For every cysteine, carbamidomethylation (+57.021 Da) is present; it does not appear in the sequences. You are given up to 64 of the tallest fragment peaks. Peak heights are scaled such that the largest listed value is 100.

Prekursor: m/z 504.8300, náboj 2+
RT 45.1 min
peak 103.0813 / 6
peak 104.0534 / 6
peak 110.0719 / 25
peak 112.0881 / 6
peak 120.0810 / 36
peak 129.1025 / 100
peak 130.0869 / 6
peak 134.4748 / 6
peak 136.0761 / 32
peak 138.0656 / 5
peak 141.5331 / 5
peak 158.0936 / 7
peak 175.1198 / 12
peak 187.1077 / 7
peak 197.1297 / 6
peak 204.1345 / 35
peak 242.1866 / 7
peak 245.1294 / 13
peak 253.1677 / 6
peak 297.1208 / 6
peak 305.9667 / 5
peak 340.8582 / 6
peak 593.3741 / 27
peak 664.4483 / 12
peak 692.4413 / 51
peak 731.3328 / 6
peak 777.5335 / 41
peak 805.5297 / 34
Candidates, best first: unidentified
Neutral mass: 1007.645 Da

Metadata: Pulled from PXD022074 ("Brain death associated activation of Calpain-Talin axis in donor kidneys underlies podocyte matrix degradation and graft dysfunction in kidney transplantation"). The specimen is from Homo sapiens. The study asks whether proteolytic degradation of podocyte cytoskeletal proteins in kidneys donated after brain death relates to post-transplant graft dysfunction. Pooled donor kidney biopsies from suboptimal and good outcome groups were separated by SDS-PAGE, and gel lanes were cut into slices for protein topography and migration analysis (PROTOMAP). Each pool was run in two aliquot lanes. The proteins underwent trypsin digestion. Data were collected on Q Exactive HF.